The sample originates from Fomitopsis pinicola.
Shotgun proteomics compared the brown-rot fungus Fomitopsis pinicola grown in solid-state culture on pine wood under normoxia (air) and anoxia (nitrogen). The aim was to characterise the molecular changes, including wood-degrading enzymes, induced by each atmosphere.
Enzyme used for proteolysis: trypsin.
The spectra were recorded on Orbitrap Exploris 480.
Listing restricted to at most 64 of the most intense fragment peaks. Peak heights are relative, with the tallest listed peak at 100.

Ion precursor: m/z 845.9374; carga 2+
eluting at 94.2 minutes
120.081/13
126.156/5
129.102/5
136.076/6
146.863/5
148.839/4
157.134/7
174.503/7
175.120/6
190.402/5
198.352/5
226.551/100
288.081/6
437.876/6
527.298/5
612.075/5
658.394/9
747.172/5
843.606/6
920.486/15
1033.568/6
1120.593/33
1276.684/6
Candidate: ALDDGVSLFDIELQR [high]
Theoretical neutral mass: 1689.8574 Da
Precursor mass error: +1.7 ppm
Intensity explained: 39%
Bond coverage: 6 of 14
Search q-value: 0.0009
Protein: Ser-Thr-rich glycosyl-phosphatidyl-inositol-anchored membrane family-domain-containing protein (FOMPIDRAFT_1023988, S8FEU7)
Precursor neutral mass: 1689.860 Da
Order not shown by the fragments: A1-D4, G5-V6, F9-D10, I11-Q14
Annotation: F immonium = 120.081; a2 = 157.134; y1 = 175.120; internal DDG = 288.081; y4-H2O = 527.298; y5 = 658.394; y7 = 920.486; y8 = 1033.568; y9 = 1120.593; y11 = 1276.684